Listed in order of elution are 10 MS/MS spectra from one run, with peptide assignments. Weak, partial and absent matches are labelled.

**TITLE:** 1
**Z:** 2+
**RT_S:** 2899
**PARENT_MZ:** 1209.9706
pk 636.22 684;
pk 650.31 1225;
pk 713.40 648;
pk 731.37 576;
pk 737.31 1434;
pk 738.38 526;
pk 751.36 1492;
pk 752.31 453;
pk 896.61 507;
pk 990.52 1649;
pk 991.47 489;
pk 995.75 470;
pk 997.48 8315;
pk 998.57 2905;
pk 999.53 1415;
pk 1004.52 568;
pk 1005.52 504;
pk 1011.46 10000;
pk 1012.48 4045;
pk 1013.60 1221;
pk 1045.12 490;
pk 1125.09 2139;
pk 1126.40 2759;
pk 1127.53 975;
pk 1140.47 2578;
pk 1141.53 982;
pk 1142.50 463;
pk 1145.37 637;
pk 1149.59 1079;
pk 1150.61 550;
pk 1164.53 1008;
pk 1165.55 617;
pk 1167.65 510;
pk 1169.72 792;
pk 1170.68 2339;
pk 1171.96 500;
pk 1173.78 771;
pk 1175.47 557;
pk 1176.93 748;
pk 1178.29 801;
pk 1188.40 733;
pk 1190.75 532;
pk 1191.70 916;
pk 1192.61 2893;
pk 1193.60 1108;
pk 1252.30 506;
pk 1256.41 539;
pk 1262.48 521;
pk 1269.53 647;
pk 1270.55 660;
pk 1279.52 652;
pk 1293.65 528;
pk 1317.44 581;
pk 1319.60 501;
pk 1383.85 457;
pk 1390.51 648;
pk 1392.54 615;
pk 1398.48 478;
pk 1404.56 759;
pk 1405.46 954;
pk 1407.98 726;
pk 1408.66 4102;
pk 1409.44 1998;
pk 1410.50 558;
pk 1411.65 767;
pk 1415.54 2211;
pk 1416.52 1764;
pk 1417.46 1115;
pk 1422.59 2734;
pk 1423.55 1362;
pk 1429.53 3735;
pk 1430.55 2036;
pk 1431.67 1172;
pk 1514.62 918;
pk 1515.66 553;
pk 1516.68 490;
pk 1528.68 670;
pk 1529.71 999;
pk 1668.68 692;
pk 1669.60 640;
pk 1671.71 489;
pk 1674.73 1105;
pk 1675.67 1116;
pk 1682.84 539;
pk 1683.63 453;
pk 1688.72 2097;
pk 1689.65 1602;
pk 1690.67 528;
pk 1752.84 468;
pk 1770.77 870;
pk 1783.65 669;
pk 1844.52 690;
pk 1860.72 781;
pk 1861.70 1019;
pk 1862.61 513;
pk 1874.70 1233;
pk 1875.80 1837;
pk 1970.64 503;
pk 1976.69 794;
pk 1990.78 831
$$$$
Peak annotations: y5 636.22; b7-H2O 713.40; b7 731.37; y6 737.31; y6 iso1 738.38; b9 990.52; b9 iso1 991.47; y8 997.48; y8 iso1 998.57; y17^2+ 1045.12; y18^2+ 1125.09; y9 1140.47; y9 iso1 1141.53; y10 1269.53; b11 1279.52; b12-H2O 1404.56; y11-H2O 1411.65; b12 1422.59; b12 iso1 1423.55; y11 1429.53; y11 iso1 1430.55; y12 1528.68; y13-NH3 1671.71; b14 1682.84; y13 1688.72; y13 iso1 1689.65; b15 1783.65; y15 1874.70
Sequence: GLC[+57.0215]VDGEC[+57.0215]VC[+57.0215]EE[+14.0157]PYTGEDC[+57.0215]R
Certainty: about even
Not ruled out: GLC[+57.0215]VDGEC[+57.0215]VC[+57.0215]EEPYTGED[+14.0157]C[+57.0215]R, less likely; GLC[+57.0215]VDGEC[+57.0215]VC[+57.0215]EEPYTGE[+14.0157]DC[+57.0215]R, less likely; GLC[+57.0215]VDGEC[+57.0215]VC[+57.0215]E[+14.0157]EPYTGEDC[+57.0215]R, less likely
Positional isomers that this scan does not fully resolve.

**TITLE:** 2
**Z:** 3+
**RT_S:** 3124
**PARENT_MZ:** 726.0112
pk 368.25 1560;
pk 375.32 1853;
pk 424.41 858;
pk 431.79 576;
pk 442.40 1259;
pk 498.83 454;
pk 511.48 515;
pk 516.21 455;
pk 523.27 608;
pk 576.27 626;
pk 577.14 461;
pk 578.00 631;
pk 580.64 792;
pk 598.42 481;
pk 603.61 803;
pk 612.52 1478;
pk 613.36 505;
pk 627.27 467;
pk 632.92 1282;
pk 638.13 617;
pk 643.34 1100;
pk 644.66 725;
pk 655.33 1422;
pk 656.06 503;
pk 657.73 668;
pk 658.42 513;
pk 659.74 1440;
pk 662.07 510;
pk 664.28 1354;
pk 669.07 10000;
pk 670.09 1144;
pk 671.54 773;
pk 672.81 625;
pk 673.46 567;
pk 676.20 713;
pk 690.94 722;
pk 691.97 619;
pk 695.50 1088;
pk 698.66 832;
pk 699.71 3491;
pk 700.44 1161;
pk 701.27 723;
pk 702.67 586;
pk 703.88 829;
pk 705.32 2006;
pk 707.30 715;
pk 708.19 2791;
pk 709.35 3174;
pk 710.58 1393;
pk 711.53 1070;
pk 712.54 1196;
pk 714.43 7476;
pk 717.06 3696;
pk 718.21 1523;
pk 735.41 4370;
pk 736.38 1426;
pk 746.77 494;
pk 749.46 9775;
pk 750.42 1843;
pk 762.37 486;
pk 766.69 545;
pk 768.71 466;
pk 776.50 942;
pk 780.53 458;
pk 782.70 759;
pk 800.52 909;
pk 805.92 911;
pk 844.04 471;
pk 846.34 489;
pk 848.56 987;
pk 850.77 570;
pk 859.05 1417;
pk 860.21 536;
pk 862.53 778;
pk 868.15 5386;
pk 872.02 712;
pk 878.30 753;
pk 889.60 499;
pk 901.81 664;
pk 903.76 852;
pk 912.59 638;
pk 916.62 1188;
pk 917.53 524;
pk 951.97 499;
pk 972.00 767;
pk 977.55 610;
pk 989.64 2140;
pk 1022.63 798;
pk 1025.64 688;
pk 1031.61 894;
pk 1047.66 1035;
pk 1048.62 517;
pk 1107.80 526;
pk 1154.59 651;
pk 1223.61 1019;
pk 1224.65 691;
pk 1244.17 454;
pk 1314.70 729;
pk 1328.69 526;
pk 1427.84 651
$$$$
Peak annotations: nothing assigned
Sequence: no reliable match

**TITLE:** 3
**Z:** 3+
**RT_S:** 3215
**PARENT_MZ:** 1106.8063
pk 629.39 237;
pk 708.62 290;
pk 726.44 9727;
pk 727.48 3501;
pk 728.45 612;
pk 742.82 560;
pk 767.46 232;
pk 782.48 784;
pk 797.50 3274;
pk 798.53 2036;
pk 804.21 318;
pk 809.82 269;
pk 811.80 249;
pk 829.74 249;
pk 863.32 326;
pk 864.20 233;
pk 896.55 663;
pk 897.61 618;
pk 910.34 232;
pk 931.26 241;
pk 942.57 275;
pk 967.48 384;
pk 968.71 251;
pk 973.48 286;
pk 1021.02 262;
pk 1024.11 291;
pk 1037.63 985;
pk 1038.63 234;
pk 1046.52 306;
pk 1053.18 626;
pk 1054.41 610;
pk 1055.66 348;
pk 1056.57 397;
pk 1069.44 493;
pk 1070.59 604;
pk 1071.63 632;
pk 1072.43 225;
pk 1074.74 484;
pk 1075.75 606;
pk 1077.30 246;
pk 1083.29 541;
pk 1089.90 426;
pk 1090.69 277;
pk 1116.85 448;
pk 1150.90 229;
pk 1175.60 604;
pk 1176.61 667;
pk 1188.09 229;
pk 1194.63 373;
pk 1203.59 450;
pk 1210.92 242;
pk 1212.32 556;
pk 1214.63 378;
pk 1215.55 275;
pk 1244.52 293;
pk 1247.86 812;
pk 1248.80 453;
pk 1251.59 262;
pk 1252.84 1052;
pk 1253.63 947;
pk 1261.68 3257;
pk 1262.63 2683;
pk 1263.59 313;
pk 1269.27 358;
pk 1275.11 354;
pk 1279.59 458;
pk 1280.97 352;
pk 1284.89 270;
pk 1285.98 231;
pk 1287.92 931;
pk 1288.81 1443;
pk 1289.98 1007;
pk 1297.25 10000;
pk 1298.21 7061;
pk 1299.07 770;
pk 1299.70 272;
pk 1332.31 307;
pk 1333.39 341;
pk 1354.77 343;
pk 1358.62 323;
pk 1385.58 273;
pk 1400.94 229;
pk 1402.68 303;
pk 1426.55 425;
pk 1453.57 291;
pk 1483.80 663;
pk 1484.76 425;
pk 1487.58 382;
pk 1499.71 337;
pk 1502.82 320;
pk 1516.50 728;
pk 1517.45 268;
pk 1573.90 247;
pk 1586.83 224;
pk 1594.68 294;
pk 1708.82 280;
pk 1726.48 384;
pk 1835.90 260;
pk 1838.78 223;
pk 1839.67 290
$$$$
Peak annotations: y5 629.39; y6 726.44; y6 iso1 727.48; b7 782.48; y7 797.50; y7 iso1 798.53; y8 896.55; y10-NH3 1037.63; y10-NH3 iso1 1038.63; b9 1069.44; b20^2+ 1176.61; y11 1214.63; y11 iso1 1215.55; b22-H2O^2+ 1252.84; b22^2+ 1261.68; b23-H2O^2+ 1287.92; b23-NH3^2+ 1288.81; b23^2+ 1297.25; b11 1358.62; y14 1483.80; y14 iso1 1484.76; b12 1487.58; b15 1835.90
Sequence: GHC[+57.0215]QEGLC[+71.0371]IC[+57.0215]EEGYQGPDC[+57.0215]SAVAPPEDLR
Certainty: more likely than not
Not ruled out: none

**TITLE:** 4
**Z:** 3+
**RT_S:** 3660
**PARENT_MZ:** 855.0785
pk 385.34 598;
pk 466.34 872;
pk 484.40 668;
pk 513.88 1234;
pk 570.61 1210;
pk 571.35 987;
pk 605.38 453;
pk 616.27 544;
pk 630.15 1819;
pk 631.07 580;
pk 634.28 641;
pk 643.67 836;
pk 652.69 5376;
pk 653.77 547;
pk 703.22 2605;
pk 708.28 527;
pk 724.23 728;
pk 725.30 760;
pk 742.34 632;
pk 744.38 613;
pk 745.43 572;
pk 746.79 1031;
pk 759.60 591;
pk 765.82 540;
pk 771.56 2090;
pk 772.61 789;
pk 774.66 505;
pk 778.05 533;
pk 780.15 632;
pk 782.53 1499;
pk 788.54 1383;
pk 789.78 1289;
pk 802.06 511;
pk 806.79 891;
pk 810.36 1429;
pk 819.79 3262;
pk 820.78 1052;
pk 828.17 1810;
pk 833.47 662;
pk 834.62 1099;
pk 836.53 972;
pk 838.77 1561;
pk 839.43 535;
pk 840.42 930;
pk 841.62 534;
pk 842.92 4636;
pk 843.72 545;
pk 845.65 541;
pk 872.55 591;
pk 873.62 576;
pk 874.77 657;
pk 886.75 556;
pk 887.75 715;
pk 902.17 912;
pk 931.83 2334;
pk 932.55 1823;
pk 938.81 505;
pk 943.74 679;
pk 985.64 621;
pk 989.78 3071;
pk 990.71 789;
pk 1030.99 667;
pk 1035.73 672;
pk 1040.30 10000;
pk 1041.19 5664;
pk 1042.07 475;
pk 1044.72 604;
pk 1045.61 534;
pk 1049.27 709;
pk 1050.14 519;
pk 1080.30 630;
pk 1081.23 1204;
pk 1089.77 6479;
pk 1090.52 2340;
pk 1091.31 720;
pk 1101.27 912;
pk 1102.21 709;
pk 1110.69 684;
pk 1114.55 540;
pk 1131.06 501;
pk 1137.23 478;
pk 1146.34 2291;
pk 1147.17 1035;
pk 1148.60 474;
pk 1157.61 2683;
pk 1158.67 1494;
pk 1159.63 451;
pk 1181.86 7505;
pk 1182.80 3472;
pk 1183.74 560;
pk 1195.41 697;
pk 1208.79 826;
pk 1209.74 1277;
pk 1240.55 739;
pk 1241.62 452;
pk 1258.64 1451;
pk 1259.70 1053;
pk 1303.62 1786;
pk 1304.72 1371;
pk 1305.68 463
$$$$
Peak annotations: y8^2+ 466.34; b13^2+ 630.15; y12^2+ 652.69; y13^2+ 703.22; b7 744.38; y14^2+ 759.60; y7 771.56; y7 iso1 772.61; y15^2+ 810.36; y16-H2O^2+ 836.53; y16^2+ 845.65; b22^2+ 1101.27; b12 1157.61; b12 iso1 1158.67; b13 1258.64; b13 iso1 1259.70; y12 1303.62; y12 iso1 1304.72
Sequence: DPSM[+15.9949]SPLGAATLTPSSTC[+57.0215]PSLIEGR picked at isotope +2
Certainty: highly likely
Not ruled out: none
PTMs: oxidation on M4 and carbamidomethylation on C18
Bond coverage: 9 of 24
Order not shown by the fragments: D1-L7, G8-A9, P14-T17, P19-I22, E23-R25

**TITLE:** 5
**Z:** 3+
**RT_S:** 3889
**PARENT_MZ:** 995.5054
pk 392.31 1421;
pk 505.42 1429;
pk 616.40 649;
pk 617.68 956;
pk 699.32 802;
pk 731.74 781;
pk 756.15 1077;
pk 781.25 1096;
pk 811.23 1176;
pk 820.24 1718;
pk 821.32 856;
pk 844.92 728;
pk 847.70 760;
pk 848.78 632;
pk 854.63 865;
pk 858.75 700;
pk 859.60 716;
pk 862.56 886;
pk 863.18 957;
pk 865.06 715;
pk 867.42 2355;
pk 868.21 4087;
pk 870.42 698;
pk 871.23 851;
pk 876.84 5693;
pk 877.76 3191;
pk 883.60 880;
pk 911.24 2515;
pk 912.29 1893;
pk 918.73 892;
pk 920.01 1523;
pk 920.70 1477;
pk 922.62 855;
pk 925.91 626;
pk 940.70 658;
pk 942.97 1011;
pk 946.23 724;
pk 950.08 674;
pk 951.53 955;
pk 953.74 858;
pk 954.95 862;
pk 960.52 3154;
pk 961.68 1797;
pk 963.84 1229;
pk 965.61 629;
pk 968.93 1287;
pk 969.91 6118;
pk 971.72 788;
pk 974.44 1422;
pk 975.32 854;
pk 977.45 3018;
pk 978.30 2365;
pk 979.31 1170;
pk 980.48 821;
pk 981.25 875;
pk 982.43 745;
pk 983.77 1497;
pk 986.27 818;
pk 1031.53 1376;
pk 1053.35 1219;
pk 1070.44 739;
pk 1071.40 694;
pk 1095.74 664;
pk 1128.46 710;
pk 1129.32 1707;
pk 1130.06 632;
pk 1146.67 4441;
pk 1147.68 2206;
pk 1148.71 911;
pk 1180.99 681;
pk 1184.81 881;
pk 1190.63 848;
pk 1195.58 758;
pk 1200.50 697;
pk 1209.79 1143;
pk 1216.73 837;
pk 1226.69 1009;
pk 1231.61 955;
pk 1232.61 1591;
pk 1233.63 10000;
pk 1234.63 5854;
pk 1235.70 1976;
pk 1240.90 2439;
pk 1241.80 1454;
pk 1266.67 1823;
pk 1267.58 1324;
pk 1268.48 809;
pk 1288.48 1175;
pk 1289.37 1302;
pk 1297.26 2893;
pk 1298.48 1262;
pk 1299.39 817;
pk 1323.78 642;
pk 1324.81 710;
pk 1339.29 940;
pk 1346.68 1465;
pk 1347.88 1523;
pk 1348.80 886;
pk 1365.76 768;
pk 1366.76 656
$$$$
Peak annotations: y4 392.31; y5 505.42; b14^2+ 756.15; b15^2+ 820.24; y16^2+ 844.92; b16^2+ 876.84; b17^2+ 920.01; b9 922.62; y9 974.44; y9 iso1 975.32; b18^2+ 977.45; y10 1031.53; y11 1146.67; y11 iso1 1147.68; b11 1195.58; y12 1233.63; y12 iso1 1234.63; b23^2+ 1240.90; b24^2+ 1297.26; y13 1346.68; b25^2+ 1347.88
Sequence: LTGHLGPVM[+15.9949]C[+57.0215]LTVDQISN[+0.9840]GQDLIITGSK
Certainty: almost certain
Not ruled out: none
PTMs: oxidation on M9, carbamidomethylation on C10 and deamidation on N18
Bond coverage: 12 of 27
Order not shown by the fragments: L1-M9, C10-L11, V13-D14, Q20-I23, G26-K28

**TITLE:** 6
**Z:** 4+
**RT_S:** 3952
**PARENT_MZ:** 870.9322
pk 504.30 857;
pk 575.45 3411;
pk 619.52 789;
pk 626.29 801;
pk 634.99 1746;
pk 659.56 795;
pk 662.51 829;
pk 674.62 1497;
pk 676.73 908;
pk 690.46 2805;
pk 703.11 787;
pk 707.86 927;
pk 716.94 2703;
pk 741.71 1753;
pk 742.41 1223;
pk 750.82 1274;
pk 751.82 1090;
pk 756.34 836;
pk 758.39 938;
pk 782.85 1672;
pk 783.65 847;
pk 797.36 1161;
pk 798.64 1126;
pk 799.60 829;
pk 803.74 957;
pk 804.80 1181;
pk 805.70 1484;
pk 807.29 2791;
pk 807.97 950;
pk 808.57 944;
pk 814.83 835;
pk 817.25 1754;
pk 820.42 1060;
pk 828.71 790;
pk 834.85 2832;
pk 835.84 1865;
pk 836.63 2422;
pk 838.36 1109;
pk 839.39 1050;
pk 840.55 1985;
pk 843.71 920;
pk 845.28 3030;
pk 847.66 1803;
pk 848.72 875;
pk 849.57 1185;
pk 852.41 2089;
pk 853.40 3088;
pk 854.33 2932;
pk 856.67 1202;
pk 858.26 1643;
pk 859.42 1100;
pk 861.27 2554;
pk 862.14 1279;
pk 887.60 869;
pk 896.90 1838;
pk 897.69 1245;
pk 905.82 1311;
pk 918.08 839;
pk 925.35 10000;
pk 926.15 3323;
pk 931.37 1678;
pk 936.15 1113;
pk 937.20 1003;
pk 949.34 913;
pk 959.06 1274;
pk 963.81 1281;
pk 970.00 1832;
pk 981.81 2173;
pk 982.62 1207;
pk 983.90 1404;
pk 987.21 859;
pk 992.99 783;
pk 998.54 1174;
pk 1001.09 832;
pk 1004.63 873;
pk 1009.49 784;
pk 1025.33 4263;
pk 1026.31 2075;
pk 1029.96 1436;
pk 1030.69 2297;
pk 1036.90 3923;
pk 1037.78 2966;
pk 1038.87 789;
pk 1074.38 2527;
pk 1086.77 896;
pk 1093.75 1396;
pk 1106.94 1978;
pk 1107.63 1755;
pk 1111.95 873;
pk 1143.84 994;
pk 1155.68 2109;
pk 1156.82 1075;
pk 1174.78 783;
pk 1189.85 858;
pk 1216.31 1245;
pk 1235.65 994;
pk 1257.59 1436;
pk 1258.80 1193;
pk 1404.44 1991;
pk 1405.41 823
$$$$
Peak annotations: y5 575.45; b11^2+ 634.99; y6 674.62; b15^2+ 845.28; y15^2+ 896.90; y16^2+ 925.35; b17^2+ 959.06; b9-NH3 1009.49; y18^2+ 1025.33; b18^2+ 1036.90; b24^2+ 1404.44
Sequence: TTIDLTHEDNQYSIGN[+0.9840]LRPDTEYEVSLISR
Certainty: about even
Not ruled out: TTIDLTHEDNQYSIGNLRPDTEYEVSLISR picked at isotope +1, less likely

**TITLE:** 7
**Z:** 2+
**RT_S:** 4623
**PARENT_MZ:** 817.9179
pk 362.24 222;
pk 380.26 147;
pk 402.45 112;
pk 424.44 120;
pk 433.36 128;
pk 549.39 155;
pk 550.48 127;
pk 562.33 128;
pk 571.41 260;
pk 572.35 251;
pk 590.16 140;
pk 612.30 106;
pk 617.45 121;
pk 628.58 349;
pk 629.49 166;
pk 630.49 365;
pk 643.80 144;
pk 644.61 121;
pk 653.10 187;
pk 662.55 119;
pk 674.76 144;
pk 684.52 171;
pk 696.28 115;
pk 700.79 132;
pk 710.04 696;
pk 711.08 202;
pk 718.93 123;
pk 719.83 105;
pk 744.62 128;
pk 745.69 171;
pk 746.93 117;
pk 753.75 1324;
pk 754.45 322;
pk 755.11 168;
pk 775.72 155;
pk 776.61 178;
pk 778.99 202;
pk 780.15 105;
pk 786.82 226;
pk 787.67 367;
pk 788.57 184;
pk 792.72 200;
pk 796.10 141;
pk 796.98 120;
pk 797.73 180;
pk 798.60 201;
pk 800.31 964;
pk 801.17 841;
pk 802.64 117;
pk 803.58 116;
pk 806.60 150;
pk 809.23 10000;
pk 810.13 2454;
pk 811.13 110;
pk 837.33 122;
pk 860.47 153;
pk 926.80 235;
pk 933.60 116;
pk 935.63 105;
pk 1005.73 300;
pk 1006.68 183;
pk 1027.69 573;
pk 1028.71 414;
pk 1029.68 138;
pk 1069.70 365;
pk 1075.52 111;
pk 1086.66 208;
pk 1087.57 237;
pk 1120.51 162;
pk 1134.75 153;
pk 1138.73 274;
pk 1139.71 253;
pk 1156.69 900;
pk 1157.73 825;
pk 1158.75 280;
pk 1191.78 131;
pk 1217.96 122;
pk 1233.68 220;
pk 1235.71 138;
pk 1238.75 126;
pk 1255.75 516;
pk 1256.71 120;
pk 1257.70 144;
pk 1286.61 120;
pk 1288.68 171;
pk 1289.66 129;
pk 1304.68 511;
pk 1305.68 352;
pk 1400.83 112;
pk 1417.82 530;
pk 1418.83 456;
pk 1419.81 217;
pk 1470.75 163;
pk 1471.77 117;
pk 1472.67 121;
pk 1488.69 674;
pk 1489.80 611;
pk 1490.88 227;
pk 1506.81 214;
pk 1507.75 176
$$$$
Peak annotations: b3-H2O 362.24; y11^2+ 628.58; y12^2+ 710.04; y13^2+ 753.75; precursor-H2O^2+ 809.23; y9 1005.73; y9 iso1 1006.68; b9 1086.66; y10-H2O 1138.73; y10 1156.69; y10 iso1 1157.73; b10 1233.68; y11 1255.75; y11 iso1 1256.71; b11 1304.68; b11 iso1 1305.68; b12 1417.82; b13 1488.69; b13 iso1 1489.80
Sequence: ESYVETELIFALAK plus a sodium ion in place of a proton (+21.982 Da), site not determined
Certainty: highly likely
Not ruled out: none

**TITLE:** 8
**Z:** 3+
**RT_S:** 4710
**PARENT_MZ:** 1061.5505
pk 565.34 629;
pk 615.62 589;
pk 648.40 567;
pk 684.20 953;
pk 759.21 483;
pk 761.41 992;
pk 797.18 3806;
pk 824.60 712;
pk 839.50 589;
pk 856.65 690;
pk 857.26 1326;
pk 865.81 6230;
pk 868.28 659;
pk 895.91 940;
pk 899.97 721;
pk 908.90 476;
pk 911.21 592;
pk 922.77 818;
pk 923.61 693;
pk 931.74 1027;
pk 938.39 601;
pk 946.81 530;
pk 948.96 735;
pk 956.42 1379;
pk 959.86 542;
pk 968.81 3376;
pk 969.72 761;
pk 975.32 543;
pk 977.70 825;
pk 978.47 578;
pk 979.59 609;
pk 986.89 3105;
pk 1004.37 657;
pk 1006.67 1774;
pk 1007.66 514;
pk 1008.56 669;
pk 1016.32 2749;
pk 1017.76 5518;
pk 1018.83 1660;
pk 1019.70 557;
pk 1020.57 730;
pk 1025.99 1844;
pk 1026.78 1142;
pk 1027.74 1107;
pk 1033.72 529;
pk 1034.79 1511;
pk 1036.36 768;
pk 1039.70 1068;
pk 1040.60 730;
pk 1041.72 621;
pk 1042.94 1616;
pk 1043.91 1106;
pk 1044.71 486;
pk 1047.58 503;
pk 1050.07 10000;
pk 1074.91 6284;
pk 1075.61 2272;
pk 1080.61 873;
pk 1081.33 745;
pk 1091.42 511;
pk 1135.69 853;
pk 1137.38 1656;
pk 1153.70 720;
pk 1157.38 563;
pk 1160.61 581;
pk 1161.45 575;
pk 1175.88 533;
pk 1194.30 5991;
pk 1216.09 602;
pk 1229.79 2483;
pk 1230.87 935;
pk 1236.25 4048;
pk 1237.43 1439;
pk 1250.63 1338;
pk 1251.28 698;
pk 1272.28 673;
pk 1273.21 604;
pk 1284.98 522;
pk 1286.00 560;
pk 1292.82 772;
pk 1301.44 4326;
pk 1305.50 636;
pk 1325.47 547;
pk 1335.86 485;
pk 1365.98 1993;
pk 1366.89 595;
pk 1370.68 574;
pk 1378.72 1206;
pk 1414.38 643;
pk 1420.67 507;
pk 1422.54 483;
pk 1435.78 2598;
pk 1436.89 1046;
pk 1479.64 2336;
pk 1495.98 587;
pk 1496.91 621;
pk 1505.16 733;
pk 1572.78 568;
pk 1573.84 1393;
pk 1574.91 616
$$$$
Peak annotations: y12^2+ 684.20; y14^2+ 797.18; y15^2+ 865.81; b15^2+ 908.90; b16^2+ 977.70; y25^3+ 986.89; y17^2+ 1016.32; y9 1017.76; y9 iso1 1018.83; b17^2+ 1025.99; y18^2+ 1080.61; b10-NH3 1135.69; y19^2+ 1137.38; y20^2+ 1194.30; y11 1229.79; y11 iso1 1230.87; y21^2+ 1250.63; y22^2+ 1301.44; y23^2+ 1365.98; b12-H2O 1435.78; b12-H2O iso1 1436.89; y25^2+ 1479.64
Sequence: QPNLETINLEWDHPEHPN[+0.9840]GILIGYILR
Certainty: highly likely
Not ruled out: none
PTMs: deamidation on N18
Bond coverage: 14 of 26
Order not shown by the fragments: Q1-P2, N3-L4, W11-D12, P14-E15, G19-R27

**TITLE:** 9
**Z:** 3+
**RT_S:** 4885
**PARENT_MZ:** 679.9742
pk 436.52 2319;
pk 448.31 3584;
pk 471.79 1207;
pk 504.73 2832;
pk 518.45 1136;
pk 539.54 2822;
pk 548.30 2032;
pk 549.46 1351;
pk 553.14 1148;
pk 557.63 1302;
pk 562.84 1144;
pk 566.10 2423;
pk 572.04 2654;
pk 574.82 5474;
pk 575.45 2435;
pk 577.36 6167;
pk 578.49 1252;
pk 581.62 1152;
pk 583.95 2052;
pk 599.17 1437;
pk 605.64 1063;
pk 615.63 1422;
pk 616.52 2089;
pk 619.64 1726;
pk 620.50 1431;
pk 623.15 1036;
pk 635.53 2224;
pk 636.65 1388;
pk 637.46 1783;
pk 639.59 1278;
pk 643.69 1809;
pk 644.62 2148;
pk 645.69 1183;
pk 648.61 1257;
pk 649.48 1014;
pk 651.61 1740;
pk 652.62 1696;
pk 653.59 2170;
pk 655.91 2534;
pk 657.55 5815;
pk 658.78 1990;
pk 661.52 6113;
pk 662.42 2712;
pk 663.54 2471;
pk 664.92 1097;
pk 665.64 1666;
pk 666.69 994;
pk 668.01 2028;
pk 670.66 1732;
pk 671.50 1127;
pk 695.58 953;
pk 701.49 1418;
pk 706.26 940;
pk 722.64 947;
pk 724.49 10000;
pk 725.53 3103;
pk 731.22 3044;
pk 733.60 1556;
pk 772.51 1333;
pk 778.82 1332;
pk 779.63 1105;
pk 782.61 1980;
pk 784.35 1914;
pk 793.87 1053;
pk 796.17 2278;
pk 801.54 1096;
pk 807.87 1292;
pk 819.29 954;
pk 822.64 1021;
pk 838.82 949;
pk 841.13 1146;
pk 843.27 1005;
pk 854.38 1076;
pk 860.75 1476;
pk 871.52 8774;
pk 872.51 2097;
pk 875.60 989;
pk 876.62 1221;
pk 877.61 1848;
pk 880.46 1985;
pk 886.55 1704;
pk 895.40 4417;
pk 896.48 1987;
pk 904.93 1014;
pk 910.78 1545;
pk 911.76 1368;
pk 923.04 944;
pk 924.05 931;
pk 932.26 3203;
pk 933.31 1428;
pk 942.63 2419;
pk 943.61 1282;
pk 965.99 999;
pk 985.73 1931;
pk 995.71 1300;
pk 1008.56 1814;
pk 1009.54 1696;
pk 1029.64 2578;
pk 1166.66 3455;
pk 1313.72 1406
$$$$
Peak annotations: y3 448.31; y9^2+ 572.04; b12-H2O^2+ 574.82; y4 577.36; y4 iso1 578.49; b12^2+ 583.95; y5 724.49; y5 iso1 725.53; b14^2+ 731.22; y6 871.52; y6 iso1 872.51; b16^2+ 875.60; b9 895.40; b9 iso1 896.48; y16^2+ or b17^2+ 932.26; y7 942.63; y7 iso1 943.61; b10 1008.56; y8 1029.64; b12 1166.66; b13 1313.72
Sequence: SSSSEC[+57.0215]SAVISAFFEC[+57.0215]LR picked at isotope +1
Certainty: almost certain
Not ruled out: none
PTMs: carbamidomethylation on C6 and carbamidomethylation on C16
Bond coverage: 8 of 17
Order not shown by the fragments: S1-V9, L17-R18

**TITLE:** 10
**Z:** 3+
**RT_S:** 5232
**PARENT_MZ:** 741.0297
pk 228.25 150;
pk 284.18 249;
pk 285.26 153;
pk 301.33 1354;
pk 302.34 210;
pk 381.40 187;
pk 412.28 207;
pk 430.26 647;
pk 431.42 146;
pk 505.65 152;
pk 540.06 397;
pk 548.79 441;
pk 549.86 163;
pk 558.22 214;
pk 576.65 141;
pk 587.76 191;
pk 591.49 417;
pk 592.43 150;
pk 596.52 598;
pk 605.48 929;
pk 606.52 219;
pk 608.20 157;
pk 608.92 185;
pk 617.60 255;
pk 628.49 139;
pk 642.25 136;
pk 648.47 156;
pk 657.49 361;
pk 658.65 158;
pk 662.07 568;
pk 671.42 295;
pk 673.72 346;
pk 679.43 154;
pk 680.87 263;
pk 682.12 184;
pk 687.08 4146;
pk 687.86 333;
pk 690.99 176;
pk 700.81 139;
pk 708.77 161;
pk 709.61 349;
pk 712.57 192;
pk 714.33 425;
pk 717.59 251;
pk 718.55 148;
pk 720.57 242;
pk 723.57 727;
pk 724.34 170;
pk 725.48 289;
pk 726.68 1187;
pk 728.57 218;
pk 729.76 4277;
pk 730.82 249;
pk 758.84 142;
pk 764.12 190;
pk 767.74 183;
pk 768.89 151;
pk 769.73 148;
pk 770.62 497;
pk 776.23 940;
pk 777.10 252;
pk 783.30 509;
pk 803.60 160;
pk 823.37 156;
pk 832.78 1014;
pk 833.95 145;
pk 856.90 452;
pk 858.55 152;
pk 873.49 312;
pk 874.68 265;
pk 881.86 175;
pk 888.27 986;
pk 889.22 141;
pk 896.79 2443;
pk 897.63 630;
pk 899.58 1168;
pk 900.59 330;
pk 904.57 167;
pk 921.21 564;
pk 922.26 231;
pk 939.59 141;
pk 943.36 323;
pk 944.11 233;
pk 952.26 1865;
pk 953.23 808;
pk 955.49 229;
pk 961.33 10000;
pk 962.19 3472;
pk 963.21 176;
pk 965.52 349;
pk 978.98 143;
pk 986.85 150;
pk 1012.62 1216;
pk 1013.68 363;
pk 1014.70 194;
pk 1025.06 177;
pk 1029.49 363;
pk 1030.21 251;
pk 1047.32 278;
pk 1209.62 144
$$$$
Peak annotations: nothing assigned
Sequence: unknown

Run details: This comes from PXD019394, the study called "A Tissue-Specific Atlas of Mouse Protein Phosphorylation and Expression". Origin (species): Mus musculus. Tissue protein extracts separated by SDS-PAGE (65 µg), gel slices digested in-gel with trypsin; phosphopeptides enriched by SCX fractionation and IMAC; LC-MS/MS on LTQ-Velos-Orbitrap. Peptides were generated by digestion with trypsin. The experiment used CID for fragmentation. Low-resolution MS/MS; allow 0.5 m/z on fragment masses.